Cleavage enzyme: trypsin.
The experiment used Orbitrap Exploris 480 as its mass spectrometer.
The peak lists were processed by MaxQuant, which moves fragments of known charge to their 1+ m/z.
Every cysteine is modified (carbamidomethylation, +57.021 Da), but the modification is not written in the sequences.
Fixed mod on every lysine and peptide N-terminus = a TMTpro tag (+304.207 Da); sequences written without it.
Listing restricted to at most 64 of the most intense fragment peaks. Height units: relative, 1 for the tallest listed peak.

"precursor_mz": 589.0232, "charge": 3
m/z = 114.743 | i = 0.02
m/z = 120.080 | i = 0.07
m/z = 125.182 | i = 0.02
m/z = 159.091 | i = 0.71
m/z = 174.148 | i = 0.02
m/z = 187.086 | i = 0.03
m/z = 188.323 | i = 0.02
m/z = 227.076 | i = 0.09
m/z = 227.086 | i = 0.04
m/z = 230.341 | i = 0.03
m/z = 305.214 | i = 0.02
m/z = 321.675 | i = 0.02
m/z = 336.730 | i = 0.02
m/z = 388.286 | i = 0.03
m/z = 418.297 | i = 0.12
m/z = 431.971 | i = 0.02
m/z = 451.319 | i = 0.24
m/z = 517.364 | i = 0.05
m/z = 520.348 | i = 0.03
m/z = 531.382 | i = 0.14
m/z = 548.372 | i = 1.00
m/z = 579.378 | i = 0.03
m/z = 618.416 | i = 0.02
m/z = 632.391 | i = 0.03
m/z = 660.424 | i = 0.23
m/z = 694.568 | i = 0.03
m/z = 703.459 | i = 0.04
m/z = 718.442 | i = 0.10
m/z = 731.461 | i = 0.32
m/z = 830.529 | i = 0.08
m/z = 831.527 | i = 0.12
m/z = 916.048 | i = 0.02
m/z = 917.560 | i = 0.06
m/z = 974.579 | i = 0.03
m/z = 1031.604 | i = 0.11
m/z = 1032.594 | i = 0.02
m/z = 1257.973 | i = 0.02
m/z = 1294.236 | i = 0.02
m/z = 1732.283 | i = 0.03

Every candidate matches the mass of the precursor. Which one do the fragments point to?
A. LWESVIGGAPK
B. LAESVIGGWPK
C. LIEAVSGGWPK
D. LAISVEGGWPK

C; LIEAVSGGWPK. The matched b and y ions number 4 for A, 6 for B, 10 for C and 6 for D.

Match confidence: 0.99
Assignments:
| m/z | ion |
|---|---|
| 159.091 | imm W |
| 305.214 | intact tag |
| 418.297 | b1 |
| 451.319 | y1 |
| 531.382 | b2 |
| 548.372 | y2 |
| 660.424 | b3 |
| 731.461 | b4 |
| 830.529 | b5 |
| 917.560 | b6 |
| 974.579 | b7 |
| 1031.604 | b8 |